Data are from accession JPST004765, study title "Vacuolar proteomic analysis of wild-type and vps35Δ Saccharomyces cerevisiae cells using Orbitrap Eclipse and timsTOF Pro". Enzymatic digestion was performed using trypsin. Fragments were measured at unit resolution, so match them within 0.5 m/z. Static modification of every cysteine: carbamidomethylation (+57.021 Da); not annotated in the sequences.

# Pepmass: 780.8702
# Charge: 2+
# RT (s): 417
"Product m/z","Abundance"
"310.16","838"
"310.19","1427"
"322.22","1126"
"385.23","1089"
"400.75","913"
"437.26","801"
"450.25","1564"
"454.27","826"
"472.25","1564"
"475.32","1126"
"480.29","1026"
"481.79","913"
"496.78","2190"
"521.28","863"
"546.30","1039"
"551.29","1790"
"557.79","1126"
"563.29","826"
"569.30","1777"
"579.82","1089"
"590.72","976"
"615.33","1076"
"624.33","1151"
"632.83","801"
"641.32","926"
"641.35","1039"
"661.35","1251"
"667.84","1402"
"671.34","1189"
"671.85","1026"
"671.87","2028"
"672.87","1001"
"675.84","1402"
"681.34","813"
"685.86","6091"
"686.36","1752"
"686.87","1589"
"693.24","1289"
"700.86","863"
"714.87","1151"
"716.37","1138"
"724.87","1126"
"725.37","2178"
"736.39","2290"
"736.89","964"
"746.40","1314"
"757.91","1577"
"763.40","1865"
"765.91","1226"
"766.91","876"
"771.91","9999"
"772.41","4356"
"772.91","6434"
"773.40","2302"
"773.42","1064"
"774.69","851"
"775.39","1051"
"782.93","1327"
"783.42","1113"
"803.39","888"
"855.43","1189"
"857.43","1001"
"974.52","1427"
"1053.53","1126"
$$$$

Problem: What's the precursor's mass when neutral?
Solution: 1559.726 Da. Working: subtract the proton mass 1.00728 from the m/z, then multiply by 2.

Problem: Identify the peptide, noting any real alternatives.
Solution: LPSSSPHSQAPSGHTA 99%

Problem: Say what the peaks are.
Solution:
mz,ion
310.19,y3-H2O
385.23,y4 or b4
454.27,b5-H2O or y5-H2O
472.25,y5 or b5
496.78,y10++ or b10++
551.29,b6-H2O or y6-H2O
569.30,y6 or b6
685.86,b14++
771.91,precursor-H2O++
775.39,b8-H2O
855.43,y9
974.52,b10-H2O or y10-H2O

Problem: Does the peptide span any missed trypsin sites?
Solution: It has none.

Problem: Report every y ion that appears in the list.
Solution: y9.

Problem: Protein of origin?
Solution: E3 ubiquitin-protein ligase RSP5 (RSP5, P39940), residues 138 to 153.